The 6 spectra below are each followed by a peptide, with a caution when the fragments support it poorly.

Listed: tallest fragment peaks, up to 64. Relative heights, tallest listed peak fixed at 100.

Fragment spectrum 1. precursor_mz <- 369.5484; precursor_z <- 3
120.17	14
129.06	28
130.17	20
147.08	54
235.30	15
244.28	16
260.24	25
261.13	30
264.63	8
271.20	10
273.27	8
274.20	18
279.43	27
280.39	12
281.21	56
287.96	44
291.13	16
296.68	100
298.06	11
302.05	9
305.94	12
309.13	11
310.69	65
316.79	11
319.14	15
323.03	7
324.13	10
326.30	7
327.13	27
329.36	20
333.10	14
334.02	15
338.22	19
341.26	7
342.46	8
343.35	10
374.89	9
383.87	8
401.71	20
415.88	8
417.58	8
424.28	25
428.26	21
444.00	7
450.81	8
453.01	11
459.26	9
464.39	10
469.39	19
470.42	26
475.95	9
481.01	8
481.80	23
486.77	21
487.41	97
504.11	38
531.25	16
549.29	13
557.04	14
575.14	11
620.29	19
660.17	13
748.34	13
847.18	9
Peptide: [+57.0215]-SKEFAQVIK
Confidence: 85%
Mass error: +9.2 ppm | Share of listed intensity explained: 33%
Explained peaks:
- 120.17: F immonium
- 129.06: y1-H2O
- 147.08: y1
- 244.28: y4++
- 260.24: y2
- 273.27: b2
- 310.69: b5++
- 341.26: y3-H2O
- 374.89: b6++
- 424.28: b7++
- 481.01: b8++
- 481.80: y8++
- 487.41: y4
- 549.29: b4
- 620.29: b5
- 748.34: b6

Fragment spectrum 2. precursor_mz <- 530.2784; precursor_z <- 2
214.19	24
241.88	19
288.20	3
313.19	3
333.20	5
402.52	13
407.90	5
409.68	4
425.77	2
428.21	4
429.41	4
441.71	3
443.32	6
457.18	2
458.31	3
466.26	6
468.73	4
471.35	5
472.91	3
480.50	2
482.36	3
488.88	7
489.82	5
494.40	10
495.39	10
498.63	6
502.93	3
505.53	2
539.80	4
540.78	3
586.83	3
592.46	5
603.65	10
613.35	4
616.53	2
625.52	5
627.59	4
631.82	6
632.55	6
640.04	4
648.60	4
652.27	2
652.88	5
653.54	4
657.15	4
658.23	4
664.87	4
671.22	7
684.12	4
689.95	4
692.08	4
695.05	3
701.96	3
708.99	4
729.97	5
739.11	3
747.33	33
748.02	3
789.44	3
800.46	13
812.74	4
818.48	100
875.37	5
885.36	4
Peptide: [+57.0215]-ALADTENLR
Confidence: 65%
Explained peaks:
- 214.19: a2
- 241.88: b2
- 288.20: y2
- 313.19: b3
- 402.52: y3
- 428.21: b4
- 632.55: y5
- 658.23: b6
- 747.33: y6
- 800.46: y7-H2O
- 818.48: y7
- 885.36: b8

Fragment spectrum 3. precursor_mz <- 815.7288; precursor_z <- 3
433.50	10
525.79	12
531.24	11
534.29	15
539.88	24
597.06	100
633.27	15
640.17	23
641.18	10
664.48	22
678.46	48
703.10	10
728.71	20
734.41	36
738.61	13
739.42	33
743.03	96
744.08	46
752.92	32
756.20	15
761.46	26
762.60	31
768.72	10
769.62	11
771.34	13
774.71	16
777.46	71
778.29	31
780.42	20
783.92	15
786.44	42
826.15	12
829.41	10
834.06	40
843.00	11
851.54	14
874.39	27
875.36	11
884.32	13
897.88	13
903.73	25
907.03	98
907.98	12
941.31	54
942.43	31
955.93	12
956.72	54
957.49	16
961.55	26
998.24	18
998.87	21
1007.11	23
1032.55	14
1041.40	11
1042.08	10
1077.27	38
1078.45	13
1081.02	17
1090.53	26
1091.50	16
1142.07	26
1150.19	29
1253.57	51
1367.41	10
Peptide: [+57.0215]-RAPEEVSDHNYESIQVTSAQK
Confidence: 65%
Explained peaks:
- 534.29: y5
- 539.88: b9++
- 597.06: b10++
- 633.27: y6
- 640.17: b5
- 641.18: b5 iso1
- 678.46: b11++
- 739.42: b6
- 743.03: b12++
- 752.92: y13++
- 761.46: y7
- 777.46: b13-H2O++
- 786.44: b13++
- 834.06: b14-H2O++
- 843.00: b14++
- 874.39: y8
- 875.36: y8 iso1
- 897.88: b15-H2O++
- 903.73: y16++
- 907.03: b15++
- 941.31: b8
- 942.43: b8 iso1
- 956.72: b16++
- 961.55: y9
- 1007.11: b17++
- 1032.55: y18++
- 1081.02: y19++
- 1090.53: y10
- 1091.50: y10 iso1
- 1150.19: b20++
- 1253.57: y11

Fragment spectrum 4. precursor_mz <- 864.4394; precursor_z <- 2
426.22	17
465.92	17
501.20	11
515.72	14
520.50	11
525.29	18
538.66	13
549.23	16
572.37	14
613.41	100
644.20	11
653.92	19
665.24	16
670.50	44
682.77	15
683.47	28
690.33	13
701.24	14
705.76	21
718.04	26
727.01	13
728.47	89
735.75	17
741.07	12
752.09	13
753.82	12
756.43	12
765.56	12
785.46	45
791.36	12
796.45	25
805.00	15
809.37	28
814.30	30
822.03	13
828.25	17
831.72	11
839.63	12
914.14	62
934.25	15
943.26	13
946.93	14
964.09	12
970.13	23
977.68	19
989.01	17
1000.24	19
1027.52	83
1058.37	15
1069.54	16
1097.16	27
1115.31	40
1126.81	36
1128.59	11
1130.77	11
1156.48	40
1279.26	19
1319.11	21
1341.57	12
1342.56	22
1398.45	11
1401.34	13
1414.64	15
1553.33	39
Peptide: WAQESVIE[+57.0215]DPELVR
Confidence: 30%
Also possible: WAQESVIED[+57.0215]PELVR (25%); WAQESVIEDPE[+57.0215]LVR (15%)
Explained peaks (first sequence):
- 613.41: y5
- 701.24: b6
- 728.47: y6
- 735.75: y12++
- 814.30: b7
- 914.14: y7
- 1000.24: b8
- 1027.52: y8
- 1115.31: b9
- 1126.81: y9
- 1341.57: b11
- 1342.56: y11

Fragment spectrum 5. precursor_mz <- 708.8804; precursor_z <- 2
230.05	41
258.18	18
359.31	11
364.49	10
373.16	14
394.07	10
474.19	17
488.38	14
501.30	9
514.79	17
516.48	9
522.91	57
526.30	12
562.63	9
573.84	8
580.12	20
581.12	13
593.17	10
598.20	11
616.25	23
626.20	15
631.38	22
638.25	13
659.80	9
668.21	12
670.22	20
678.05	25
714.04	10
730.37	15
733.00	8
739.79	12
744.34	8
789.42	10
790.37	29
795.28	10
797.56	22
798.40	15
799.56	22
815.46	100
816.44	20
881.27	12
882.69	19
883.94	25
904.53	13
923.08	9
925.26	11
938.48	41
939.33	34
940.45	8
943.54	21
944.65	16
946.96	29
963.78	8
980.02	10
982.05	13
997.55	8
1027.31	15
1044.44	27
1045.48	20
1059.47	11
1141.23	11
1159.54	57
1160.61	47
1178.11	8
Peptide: [+57.0215]-TVDTKQAQELAR
Confidence: 70%
Explained peaks:
- 230.05: a2
- 258.18: b2
- 359.31: y3
- 373.16: b3
- 474.19: b4
- 488.38: y4
- 522.91: y9++
- 616.25: y5
- 730.37: b6
- 815.46: y7
- 816.44: y7 iso1
- 943.54: y8
- 944.65: y8 iso1
- 1044.44: y9
- 1045.48: y9 iso1
- 1159.54: y10
- 1160.61: y10 iso1

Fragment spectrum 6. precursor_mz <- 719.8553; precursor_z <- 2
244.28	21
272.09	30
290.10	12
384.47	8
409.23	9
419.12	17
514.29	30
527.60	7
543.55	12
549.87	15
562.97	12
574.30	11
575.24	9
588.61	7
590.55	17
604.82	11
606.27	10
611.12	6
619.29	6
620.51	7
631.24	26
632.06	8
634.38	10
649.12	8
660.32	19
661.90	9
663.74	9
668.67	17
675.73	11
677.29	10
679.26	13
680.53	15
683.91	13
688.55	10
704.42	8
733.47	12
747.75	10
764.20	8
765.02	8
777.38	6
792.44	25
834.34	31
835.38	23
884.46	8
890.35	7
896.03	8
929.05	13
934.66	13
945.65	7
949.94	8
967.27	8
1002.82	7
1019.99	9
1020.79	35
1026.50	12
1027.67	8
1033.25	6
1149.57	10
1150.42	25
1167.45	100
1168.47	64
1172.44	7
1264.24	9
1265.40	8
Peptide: [+57.0215]-TIFWTDSQLDR
Confidence: 60%
Explained peaks:
- 272.09: b2
- 290.10: y2
- 419.12: b3
- 514.29: y4-NH3
- 834.34: y7
- 890.35: b7-H2O
- 1149.57: b9
- 1150.42: y9-NH3
- 1167.45: y9
- 1168.47: y9 iso1

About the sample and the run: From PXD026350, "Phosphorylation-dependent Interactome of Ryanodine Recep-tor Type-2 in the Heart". Sample organism: Mus musculus. Conditions of this sample: material: heart ventricle lysate. Protease: trypsin. The instrument in this experiment was LTQ Orbitrap Discovery; ions were fragmented by CID. Fragments were measured at unit resolution, so match them within 0.5 m/z.